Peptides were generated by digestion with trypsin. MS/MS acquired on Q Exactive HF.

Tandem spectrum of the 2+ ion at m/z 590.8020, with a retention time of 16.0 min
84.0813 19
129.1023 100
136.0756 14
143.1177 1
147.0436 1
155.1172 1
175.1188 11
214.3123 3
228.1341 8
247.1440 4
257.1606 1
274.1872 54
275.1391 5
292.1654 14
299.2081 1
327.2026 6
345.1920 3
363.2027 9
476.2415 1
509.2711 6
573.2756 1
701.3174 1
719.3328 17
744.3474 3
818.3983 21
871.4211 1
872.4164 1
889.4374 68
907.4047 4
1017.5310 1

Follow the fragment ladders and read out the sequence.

The precursor m/z of 590.8020 at charge 2+ translates to a neutral mass of 1179.589 Da.

y-ion ladder, read starting at the C-terminus, from H2O plus a proton (19.018):
y1 175.1188: +156.1010 = R
y2 274.1872: +99.0684 = V
y4 476.2415: +202.0543 = maybe D + S; order not shown
y6 719.3328: +243.0913 = maybe D + Q, or E + N, or G + W; order not shown
y7 818.3983: +99.0655 = V
y8 889.4374: +71.0391 = A
y9 1017.5310: +128.0936 = K
Step from the last y ion to MH+: 163.07 = Y

Beginning at a proton (1.007), read the b ions from the N-terminus:
b2 292.1654: +291.1581 = maybe K + Y; order not shown
b3 363.2027: +71.0373 = A

These singly charged ions give only part of the sequence: YKAV[243.0913][202.0543]VR.

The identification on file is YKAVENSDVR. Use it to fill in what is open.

- EN: calculated 243.086, observed 243.0913
- SD: calculated 202.059, observed 202.0543
Total: 1179.588 Da calculated, 1179.589 Da from the precursor.

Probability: 0.99
Fragment assignments: immonium K-17 = 84.0813 | immonium Y = 136.0756 | y1 = 175.1188 | y2-17 = 257.1606 | y2 = 274.1872 | b2-17 = 275.1391 | b2 = 292.1654 | KAV internal = 299.2081 | b3-18 = 345.1920 | b3 = 363.2027 | y4 = 476.2415 | y9(2+) = 509.2711 | y6-18 = 701.3174 | y6 = 719.3328 | y7 = 818.3983 | y8-18 = 871.4211 | y8-17 = 872.4164 | y8 = 889.4374 | y9 = 1017.5310